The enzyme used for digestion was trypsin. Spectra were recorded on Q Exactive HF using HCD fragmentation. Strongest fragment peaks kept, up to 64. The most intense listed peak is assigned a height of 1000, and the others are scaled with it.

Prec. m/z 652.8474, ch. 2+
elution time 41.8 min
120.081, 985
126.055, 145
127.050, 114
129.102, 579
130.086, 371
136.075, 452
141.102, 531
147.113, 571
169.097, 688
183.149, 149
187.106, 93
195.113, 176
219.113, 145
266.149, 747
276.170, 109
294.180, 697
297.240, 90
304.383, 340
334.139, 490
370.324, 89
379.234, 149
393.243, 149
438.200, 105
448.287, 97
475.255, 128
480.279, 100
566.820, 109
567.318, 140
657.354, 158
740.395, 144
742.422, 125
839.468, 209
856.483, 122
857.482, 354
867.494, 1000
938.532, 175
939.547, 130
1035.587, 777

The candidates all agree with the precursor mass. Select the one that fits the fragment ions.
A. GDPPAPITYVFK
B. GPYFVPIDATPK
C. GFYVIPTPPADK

Option A. How many b and y ions does each candidate match? 9 for A, 1 for B and 1 for C.

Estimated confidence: confident
Ion assignments: 147.113 = y1, 294.180 = y2, 393.243 = y3, 657.354 = y5, 867.494 = y7, 938.532 = y8, 1035.587 = y9, 566.820 = y10^2, 438.200 = b5, 129.102 = y1-18, 130.086 = y1-17, 276.170 = y2-18, 141.102 = PA-28 internal, 169.097 = PA internal, 195.113 = PP internal, 266.149 = PPA internal, 379.234 = PAPI internal, 475.255 = PITY internal, 480.279 = PAPIT internal, 120.081 = imm(F), 136.075 = imm(Y), 567.318 = y10^2 13C